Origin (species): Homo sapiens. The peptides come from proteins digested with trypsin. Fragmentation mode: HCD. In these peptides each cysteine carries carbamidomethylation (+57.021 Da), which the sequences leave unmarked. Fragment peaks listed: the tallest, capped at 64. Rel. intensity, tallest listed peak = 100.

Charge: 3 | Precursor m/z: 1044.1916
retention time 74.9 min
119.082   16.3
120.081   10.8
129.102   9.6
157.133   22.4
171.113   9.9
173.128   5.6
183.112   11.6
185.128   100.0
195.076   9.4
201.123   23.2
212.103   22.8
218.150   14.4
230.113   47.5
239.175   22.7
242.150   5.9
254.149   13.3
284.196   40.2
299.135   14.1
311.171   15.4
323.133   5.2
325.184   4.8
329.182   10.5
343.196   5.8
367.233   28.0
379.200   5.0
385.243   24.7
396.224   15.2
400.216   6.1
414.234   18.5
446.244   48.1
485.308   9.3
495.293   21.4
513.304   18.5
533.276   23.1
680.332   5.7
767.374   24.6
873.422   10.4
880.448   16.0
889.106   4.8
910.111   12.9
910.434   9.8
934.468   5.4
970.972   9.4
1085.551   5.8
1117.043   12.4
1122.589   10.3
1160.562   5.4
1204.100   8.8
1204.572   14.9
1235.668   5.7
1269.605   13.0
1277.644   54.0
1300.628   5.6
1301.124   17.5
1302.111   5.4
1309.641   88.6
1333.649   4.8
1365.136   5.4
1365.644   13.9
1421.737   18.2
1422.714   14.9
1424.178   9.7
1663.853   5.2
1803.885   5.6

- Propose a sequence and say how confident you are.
  LAVTQPNSSFFAGM(+15.99)LEGELNKLSFSPMAK
Confidence in the match: 99%

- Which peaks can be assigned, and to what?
  - 120.081: imm(F)
- 129.102: y1-H2O
- 157.133: a2
- 171.113: internal AV
- 185.128: b2
- 201.123: y2-NH3
- 212.103: internal PN
- 218.150: y2
- 230.113: internal TQ
- 284.196: b3
- 299.135: internal PNS
- 311.171: internal VTQ-H2O
- 329.182: internal VTQ
- 367.233: b4-H2O
- 385.243: b4
- 400.216: internal AVTQ
- 446.244: y4
- 485.308: a5
- 495.293: b5-H2O
- 513.304: b5
- 533.276: y5
- 680.332: y6
- 767.374: y7
- 880.448: y8
- 934.468: y17(2+)
- 1117.043: y20(2+)
- 1122.589: y10
- 1160.562: y21(2+)
- 1204.100: y22(2+)
- 1235.668: y11
- 1300.628: y24-H2O(2+)
- 1301.124: y24-NH3(2+)
- 1309.641: y24(2+)
- 1365.136: y25-NH3(2+)
- 1365.644: y25-NH3(2+)+i
- 1421.737: y13
- 1424.178: y26(2+)
- 1663.853: y15